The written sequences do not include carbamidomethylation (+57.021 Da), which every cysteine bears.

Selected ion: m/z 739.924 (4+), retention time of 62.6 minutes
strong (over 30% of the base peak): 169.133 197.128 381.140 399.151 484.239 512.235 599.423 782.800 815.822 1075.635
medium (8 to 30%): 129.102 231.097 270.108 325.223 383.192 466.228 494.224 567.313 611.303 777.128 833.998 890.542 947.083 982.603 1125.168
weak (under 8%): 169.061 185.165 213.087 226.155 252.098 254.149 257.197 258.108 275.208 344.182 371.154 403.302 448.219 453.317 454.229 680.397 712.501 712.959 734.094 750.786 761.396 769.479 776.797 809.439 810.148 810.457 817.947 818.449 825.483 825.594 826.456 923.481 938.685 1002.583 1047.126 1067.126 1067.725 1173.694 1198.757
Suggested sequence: (-17.03)-QGTEIVPVGEALLENPKMELLIPVKKK - 0.99
Mods: cyclisation to pyroglutamate on the N-terminus
Formula: C135H230N32O39S
Bonds covered: 20 of 26
Residues the ladder does not order: Q1-G2, N15-K17, E19-L20, P23-V24
Annotation: 275.208: y2 | 403.302: y3 | 599.423: y5 | 712.501: y6 | 825.594: y7 | 1067.725: y9 | 1198.757: y10 | 769.479: y13^2+ | 833.998: y14^2+ | 890.542: y15^2+ | 947.083: y16^2+ | 982.603: y17^2+ | 1047.126: y18^2+ | 1075.635: y19^2+ | 1125.168: y20^2+ | 1173.694: y21^2+ | 782.800: y21^3+ | 815.822: y22^3+ | 169.061: b2 | 270.108: b3 | 399.151: b4 | 512.235: b5 | 611.303: b6 | 129.102: y1-H2O | 257.197: y2-H2O | 825.483: y14-NH3^2+ | 1067.126: y19-NH3^2+ | 252.098: b3-H2O | 381.140: b4-H2O | 494.224: b5-H2O | 371.154: a4 | 484.239: a5 | 169.133: VP-CO internal | 197.128: VP internal | 213.087: TE-H2O internal | 226.155: PK internal | 231.097: TE internal | 254.149: PVG internal | 258.108: GEA internal | 325.223: PVK internal | 344.182: TEI internal | 383.192: PVGE internal | 453.317: PVKK internal | 454.229: LENP internal | 567.313: PVGEAL internal

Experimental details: This one is from Homo sapiens. Proteolysis: trypsin. Fragmentation technique: HCD.